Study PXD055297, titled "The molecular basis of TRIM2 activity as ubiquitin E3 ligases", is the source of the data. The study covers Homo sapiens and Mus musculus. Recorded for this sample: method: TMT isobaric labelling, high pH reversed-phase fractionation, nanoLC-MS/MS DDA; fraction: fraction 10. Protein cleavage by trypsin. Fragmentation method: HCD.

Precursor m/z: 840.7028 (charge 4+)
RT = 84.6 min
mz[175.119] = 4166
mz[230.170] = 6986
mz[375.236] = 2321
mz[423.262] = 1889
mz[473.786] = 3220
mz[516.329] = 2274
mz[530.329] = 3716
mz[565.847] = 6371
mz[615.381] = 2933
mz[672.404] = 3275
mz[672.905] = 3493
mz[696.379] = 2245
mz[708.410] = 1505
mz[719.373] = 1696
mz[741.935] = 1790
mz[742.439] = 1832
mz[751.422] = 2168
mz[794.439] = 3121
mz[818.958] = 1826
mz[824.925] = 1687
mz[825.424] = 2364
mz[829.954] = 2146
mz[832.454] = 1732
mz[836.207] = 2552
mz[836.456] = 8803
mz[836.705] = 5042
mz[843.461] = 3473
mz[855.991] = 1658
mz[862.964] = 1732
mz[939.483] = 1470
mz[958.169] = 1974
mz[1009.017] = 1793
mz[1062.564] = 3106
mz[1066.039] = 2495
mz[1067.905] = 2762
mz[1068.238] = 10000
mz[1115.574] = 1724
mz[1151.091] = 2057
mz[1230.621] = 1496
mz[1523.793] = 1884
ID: [+229.1629]-EK[+229.1629]ETLAVNYEK[+229.1629]EEEFLTNELSR via the M+1 peak
Probability: 0.30
Alternatives: [+229.1629]-EK[+229.1629]ETLAVN[+0.9840]YEK[+229.1629]EEEFLTNELSR - 0.30
The 1 Da shift has two readings: isotope or deamidation.
Peak assignments for the leading candidate: y1+ at 175.119, tag ion at 230.170, y3+ at 375.236, b3++ at 423.262, b4++ at 473.786, b5++ at 530.329, b6++ at 565.847, b7++ at 615.381, b8++ at 672.404, b8++ isotope at 672.905, y6+ at 719.373, y7+ at 832.454, parent-NH3++++ at 836.207, parent-NH3++++ isotope at 836.456, parent-NH3++++ 2nd isotope at 836.705